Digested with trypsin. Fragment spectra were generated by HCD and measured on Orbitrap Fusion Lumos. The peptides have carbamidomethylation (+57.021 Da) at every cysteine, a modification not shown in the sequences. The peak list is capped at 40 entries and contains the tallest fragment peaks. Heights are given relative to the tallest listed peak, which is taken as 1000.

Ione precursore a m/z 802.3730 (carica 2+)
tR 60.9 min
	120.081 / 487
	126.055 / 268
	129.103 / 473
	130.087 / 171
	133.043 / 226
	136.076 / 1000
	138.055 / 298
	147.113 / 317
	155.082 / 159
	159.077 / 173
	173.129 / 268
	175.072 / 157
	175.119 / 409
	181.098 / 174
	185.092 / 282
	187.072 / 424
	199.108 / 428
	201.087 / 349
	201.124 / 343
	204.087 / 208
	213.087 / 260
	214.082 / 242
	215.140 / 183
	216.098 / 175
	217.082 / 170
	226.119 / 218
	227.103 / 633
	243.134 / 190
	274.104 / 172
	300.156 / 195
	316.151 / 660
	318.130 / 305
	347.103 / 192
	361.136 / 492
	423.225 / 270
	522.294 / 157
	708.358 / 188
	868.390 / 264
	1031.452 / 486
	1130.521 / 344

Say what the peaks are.
ion	m/z
y1 +K	147.113
y3 +FE	423.225
y4 +V	522.294
y6 +GQ[Deamidated]	708.358
y7 +C	868.390
y8 +Y	1031.452
y9 +V	1130.521
b2 +SS	175.072
b4 +GE	361.136
y1-H2O	129.103
y1-NH3	130.087
b3-H2O	214.082
int. SGE	274.104
int. GEI	300.156
int. CGQ[Deamidated]	347.103
imm F	120.081
imm C(cam)	133.043
imm Y	136.076

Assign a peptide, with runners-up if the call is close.
1. SSGEIVYCGQ[Deamidated]VFEK: 0.98

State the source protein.
Large ribosomal subunit protein eL20 (RPL18A, Q02543, Homo sapiens), residues 57 to 70 (shared; other genes: 4).